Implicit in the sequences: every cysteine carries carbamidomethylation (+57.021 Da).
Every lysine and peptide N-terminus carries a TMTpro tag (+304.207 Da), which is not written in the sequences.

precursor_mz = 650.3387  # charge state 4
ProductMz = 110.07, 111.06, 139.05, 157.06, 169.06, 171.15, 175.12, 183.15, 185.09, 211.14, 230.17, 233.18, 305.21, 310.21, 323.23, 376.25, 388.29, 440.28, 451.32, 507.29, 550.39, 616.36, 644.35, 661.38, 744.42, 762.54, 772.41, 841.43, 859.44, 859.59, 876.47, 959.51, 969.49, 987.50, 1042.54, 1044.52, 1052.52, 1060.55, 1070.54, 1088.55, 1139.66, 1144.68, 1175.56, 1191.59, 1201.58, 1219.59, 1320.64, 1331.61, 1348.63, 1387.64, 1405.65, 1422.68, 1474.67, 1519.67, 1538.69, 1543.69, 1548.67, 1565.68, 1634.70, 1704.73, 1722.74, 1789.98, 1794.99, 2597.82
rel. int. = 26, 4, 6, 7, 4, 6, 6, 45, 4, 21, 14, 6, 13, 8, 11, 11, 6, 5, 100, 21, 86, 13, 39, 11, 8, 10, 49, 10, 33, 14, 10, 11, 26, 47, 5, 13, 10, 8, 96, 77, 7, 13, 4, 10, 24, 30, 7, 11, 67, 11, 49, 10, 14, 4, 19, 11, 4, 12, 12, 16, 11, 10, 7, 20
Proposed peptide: AMHQSQTMEGCSSPIVVK
Confidence: very high
Next best: none in contention
Mods: only the fixed ones; Chemical formula: C97[13C]14H186N26[15N]4O34S3; Calculated monoisotopic mass: 2597.3261 Da; Explained intensity: 79%; Cleavages seen: 15 of 17; Observed mass: 2597.326 Da
Fragment ions:
110.07 Imm-H
183.15 internal PI-CO
185.09 internal SP
211.14 internal PI
305.21 intact tag
310.21 internal PIV
376.25 b1
451.32 y1
507.29 b2
550.39 y2
616.36 a3
644.35 b3
744.42 a4
762.54 y4
772.41 b4
841.43 b5-H2O
859.44 b5
859.59 y5
959.51 a6
969.49 b6-H2O
987.50 b6
1060.55 a7
1070.54 b7-H2O
1088.55 b7
1191.59 a8
1201.58 b8-H2O
1219.59 b8
1320.64 a9
1331.61 b9-NH3
1348.63 b9
1387.64 b10-H2O
1405.65 b10
1548.67 b11-NH3
1565.68 b11
1634.70 b12-H2O

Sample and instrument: The sample originates from Rattus norvegicus. Young adult (8 weeks) and aged (70 weeks) rats received ethanol or water by gavage every other day ten times, then were tested for spatial memory and behavioral flexibility. Hippocampal proteomes and phosphoproteomes were compared between ethanol- and water-treated rats within each age group using TMTpro multiplexing, with one plex per age group fractionated into many runs. Sample conditions: material: hippocampus; time: young adult (8 weeks old at start); tmt mix: ethanol gavage and water gavage rats; fraction: 4. Enzymatic digestion was performed using trypsin. Recorded on Q Exactive HF.